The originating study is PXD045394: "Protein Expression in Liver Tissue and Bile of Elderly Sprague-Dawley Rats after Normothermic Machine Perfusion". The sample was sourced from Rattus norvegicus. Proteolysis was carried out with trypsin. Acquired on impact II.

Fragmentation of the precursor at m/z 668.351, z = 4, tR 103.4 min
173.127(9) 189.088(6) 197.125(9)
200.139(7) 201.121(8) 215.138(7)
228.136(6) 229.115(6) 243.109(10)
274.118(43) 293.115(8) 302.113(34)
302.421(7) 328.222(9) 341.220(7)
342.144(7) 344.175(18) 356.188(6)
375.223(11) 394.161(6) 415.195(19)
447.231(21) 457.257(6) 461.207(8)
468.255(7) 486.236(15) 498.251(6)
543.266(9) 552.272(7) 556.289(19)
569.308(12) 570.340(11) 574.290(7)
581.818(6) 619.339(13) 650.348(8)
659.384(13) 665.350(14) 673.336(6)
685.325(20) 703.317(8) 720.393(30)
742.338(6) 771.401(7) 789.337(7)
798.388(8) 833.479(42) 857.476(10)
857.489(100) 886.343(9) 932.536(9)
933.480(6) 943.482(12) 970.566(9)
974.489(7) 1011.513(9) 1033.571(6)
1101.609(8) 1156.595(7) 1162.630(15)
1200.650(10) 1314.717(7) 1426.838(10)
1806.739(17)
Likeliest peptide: DWLADTSDINILLTEIPTLVYHK (90%)
Mods: none | Molecular formula: C123H192N28O38 | Calculated mass: 2669.3952 Da | Explained intensity: 38% | Cleavages seen: 10 of 22 | Protein: Lysosomal acid lipase/cholesteryl ester hydrolase (Lipa, Q64194) | Position in protein: 343-365 | Precursor neutral mass: 2669.375 Da
Fragment assignments:
274.118 a2
302.113 b2
328.222 internal-LLT
415.195 b3
447.231 y3
486.236 b4
659.384 y5
789.337 b7
857.489 y7
886.343 b8-H2O
932.536 y16-H2O++
970.566 y8
1200.650 y10
1426.838 y12